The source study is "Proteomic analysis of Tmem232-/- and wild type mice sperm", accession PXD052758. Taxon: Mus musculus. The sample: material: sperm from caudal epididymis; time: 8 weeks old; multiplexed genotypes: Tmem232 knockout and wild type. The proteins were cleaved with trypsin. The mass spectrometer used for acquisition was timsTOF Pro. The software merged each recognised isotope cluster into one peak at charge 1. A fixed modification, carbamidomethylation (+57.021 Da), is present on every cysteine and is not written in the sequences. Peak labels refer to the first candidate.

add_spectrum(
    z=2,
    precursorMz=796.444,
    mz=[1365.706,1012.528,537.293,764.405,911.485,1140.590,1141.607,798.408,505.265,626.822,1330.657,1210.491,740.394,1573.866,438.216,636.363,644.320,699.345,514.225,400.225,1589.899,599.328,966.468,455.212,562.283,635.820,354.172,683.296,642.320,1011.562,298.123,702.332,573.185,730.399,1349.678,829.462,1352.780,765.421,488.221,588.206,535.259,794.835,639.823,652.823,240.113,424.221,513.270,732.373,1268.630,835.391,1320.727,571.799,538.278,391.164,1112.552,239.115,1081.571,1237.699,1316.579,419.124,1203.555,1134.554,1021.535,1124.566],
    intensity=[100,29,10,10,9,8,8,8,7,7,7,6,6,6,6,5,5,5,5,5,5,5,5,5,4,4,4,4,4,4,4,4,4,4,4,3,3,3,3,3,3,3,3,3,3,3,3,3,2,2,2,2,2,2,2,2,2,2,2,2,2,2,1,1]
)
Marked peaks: y11 1365.706; y8 1012.528; y4 537.293; y6 764.405; y7 911.485; y9 1140.590; y5 636.363; y3 400.225; y9-NH3++ 562.283; y10 1268.630; b11 1320.727
Candidate peptides:
  LLPQQTFQVHQPR, 0.99
Modified residues: none | Elemental formula: C72H114N22O19 | Calculated mass: 1590.8631 Da | Bond coverage: 10 of 12 | Order not fixed by the main ion series: P12-R13